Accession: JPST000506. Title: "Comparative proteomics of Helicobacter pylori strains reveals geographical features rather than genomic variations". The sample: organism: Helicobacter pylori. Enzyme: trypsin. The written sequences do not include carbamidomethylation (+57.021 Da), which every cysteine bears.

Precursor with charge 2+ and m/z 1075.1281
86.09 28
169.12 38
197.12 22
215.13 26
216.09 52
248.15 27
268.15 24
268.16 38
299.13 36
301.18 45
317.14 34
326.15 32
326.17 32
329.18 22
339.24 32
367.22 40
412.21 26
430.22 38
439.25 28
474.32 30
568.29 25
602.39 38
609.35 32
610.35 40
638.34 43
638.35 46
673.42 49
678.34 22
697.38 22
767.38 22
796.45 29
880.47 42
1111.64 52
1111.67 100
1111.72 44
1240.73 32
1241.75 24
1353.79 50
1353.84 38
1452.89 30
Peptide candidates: {"SGAITPVAVLEPVEIAGAIITK": "90%"}
PTMs: none; Calculated mass: 2148.2406 Da; Error: +0.5 ppm; Explained intensity: 35%; Bonds covered: 8 of 21; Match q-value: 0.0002; Protein: DNA ligase (ligA, A0AAE7APH1); Position in protein: 326-347; Species: Helicobacter pylori
Peak labels:
474.32 y4
602.39 y6
673.42 y7
1111.67 y11
1240.73 y12
1353.79 y13
1452.89 y14
329.18 b4
697.38 b8
796.45 b9
268.16 internal PVA
326.17 internal EPV
439.25 internal VLEP